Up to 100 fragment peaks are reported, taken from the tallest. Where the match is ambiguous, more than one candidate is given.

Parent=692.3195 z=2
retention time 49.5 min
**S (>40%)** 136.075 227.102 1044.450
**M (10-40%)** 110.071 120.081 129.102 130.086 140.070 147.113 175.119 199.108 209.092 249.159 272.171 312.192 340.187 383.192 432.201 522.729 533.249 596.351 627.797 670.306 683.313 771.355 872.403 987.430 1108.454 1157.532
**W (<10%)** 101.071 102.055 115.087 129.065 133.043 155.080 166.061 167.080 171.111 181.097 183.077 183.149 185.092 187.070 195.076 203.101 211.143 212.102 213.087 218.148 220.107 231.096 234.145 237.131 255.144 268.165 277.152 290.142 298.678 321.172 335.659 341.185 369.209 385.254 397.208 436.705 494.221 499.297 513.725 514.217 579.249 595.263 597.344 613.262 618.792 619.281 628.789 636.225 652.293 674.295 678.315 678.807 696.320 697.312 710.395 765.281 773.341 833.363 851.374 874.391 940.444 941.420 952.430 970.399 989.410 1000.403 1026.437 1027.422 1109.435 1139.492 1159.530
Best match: (fo)-TPLGDTTHTC(cam)PR, probability 75% / T(fo)PLGDTTHTC(cam)PR, probability 10%
Source protein: Immunoglobulin heavy constant gamma 3 (IGHG3, P01860)
Measured neutral mass: 1382.624 Da
Fragment matches, taking the likeliest candidate: 175.119 [y1]; 272.171 [y2]; 432.201 [y3]; 533.249 [y4]; 670.306 [y5]; 771.355 [y6]; 872.403 [y7]; 436.705 [y7^2+]; 987.430 [y8]; 494.221 [y8^2+]; 1044.450 [y9]; 522.729 [y9^2+]; 1157.532 [y10]; 627.797 [y11^2+]; 227.102 [b2]; 340.187 [b3]; 397.208 [b4]; 952.430 [b9]; 255.144 [y2-NH3]; 652.293 [y5-H2O]; 970.399 [y8-NH3]; 1026.437 [y9-H2O]; 1027.422 [y9-NH3]; 513.725 [y9-H2O^2+]; 514.217 [y9-NH3^2+]; 618.792 [y11-H2O^2+]; 619.281 [y11-NH3^2+]; 209.092 [b2-H2O]; 696.320 [b7-H2O]; 102.055 [a1]; 199.108 [a2]; 312.192 [a3]; 369.209 [a4]; 683.313 [precursor-H2O^2+]; 171.111 [internal-LG]; 183.149 [internal-PL-CO]; 185.092 [internal-TT-H2O]; 203.101 [internal-TT]; 211.143 [internal-PL]; 268.165 [internal-PLG]; 383.192 [internal-PLGD]; 110.071 [imm. H]; 133.043 [imm. C(cam)]

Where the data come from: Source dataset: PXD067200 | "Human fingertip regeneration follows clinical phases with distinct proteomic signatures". The sample was sourced from Homo sapiens. Experimental condition: material: wound fluid; clinical group: fingertip amputation wound; treatment: silicone finger cap. The digesting enzyme was trypsin. Instrument: Q Exactive HF.